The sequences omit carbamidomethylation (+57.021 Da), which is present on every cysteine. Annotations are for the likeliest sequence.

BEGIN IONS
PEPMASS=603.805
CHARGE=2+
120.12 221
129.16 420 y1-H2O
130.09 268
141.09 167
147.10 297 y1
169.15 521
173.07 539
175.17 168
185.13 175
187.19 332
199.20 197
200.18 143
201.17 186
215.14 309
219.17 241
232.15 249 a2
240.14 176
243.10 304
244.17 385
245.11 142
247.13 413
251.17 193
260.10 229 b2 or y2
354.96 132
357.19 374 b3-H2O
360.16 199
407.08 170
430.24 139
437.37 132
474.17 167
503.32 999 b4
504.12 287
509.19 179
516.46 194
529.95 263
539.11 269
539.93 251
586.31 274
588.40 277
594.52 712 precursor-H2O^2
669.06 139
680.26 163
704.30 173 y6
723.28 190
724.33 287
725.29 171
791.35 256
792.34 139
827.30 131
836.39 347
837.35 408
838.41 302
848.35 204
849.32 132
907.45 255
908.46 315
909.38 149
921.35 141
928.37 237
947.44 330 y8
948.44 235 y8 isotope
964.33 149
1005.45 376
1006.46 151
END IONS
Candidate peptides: {"KMDKDEEALK": "95%"}
Modifications: none; Formula: C50H87N13O19S; Monoisotopic mass: 1205.5962 Da; Cleavages seen: 3 of 9; Source protein: Keratin-like protein KRT222 (KRT222, Q8N1A0); Precursor neutral mass: 1205.595 Da

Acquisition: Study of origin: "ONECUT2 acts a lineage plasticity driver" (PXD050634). Species: Homo sapiens. Conditions of this sample: treatment: Myc-Trap pull-down (bait ONECUT2-myc); extract: Myc-Trap immunoprecipitate, in-gel tryptic digest. Proteins were digested with trypsin. The experiment used Orbitrap Fusion Lumos as its mass spectrometer. Fragment masses are of low resolution, good to about 0.5 m/z.